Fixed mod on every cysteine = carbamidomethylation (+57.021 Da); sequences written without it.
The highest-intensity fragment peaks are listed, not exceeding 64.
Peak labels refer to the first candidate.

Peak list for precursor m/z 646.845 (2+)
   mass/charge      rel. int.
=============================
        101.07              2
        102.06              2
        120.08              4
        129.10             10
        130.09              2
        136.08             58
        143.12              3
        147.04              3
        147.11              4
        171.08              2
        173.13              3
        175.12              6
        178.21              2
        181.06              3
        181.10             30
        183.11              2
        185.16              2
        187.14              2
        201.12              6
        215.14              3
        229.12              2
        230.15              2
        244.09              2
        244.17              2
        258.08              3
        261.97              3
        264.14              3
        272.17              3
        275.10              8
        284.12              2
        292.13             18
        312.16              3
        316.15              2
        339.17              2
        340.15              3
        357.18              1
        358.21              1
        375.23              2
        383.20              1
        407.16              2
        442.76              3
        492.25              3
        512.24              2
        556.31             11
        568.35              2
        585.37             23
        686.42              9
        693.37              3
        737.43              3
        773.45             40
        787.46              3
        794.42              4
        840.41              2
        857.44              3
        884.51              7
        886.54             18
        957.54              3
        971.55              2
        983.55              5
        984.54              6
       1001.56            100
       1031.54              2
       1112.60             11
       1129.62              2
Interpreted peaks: none made
Proposed peptide: unknown
Observed mass: 1291.675 Da

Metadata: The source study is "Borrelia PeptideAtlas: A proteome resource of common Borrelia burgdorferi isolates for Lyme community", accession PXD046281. The sample derives from Borreliella burgdorferi. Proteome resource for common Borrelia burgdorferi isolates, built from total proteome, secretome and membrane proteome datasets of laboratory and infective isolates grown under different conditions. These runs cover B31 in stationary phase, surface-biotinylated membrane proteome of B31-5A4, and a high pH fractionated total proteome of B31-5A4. Experimental condition: run type: fraction series; strain: B31-5A4; extract: total proteome, high pH reversed-phase fractionation; fraction: fraction 1.